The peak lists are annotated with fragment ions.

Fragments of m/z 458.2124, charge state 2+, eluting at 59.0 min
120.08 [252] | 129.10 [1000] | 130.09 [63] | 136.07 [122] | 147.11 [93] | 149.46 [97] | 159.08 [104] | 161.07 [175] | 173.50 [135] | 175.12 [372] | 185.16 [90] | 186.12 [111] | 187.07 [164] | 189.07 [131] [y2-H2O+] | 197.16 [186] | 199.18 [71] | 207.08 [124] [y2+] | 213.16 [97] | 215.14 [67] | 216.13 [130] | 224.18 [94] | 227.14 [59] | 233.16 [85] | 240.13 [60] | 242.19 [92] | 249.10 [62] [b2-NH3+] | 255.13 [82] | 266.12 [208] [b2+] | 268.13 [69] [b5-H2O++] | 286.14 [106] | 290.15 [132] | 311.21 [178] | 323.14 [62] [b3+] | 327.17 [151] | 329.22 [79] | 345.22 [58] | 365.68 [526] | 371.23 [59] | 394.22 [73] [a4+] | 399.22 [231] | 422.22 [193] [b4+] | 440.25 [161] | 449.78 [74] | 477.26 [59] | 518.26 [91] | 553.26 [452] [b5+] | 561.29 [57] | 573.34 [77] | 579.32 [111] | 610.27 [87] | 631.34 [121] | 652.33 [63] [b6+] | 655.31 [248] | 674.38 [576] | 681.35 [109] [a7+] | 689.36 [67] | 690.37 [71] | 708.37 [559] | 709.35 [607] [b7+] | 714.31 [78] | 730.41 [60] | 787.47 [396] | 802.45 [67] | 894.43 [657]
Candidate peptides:
1) HQGVMVGMG - secure
Mods: none; Formula: C37H62N12O11S2; Calculated monoisotopic mass: 914.4102 Da; Precursor error: +0.0 ppm; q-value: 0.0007; Precursor neutral mass: 914.410 Da; Stretches of unproven order: H1-Q2, M8-G9

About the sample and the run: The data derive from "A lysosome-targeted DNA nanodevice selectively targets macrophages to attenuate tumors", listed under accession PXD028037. Taxon: Mus musculus. The study asks why tumor-associated macrophages cross-present antigens poorly, linking this to hyperactive lysosomal cysteine protease activity, and tests a lysosome-targeted DNA nanodevice (E64-DNA) that inhibits these proteases in mouse tumor models. Proteomics compared whole-cell lysates of M1 and M2 bone marrow-derived macrophages and sorted M1-like and M2-like tumor-associated macrophages. Proteins were subjected to digestion with trypsin. Setup: Orbitrap Fusion Lumos, HCD.